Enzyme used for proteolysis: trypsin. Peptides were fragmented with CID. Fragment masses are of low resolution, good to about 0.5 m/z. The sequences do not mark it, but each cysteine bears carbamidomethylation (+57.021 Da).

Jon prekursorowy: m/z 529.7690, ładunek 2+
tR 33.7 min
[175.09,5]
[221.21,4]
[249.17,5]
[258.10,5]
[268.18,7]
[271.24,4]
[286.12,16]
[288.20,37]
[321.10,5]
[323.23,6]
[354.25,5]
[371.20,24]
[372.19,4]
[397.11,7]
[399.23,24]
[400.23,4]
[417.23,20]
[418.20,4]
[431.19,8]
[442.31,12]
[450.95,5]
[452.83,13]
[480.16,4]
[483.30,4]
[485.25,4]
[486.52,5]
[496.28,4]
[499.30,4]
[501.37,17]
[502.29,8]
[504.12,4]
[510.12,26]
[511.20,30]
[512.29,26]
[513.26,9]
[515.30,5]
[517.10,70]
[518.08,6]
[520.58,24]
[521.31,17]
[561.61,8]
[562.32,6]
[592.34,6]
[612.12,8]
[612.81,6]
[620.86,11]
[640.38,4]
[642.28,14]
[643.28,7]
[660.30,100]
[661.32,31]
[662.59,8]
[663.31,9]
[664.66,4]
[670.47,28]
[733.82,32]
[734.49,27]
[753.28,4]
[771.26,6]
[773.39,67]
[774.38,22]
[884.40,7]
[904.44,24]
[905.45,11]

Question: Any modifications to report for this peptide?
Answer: No modification to report.

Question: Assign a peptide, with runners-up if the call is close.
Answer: GPMLQDELR 0.99

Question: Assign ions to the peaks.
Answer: y1 at 175.09; a3 at 258.10; b3-18 at 268.18; y2-17 at 271.24; b3 at 286.12; y2 at 288.20; a4 at 371.20; b4 at 399.23; y3 at 417.23; y3+i at 418.20; y7(2+) at 452.83; a5 at 499.30; y8(2+) at 501.37; y4-17 at 515.30; precursor-18(2+) at 520.58; b6 at 642.28; y5 at 660.30; y5+i at 661.32; b7-18 at 753.28; b7 at 771.26; y6 at 773.39; y6+i at 774.38; b8 at 884.40; y7 at 904.44; y7+i at 905.45

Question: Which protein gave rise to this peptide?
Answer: Uncharacterized protein (CHLRE_12g522000v5, A0A2K3D457), residues 1145 to 1153.

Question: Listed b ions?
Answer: b3, b4, b6, b7 and b8.

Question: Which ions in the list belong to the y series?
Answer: y1, y2, y3, y5, y6, y7 and y8.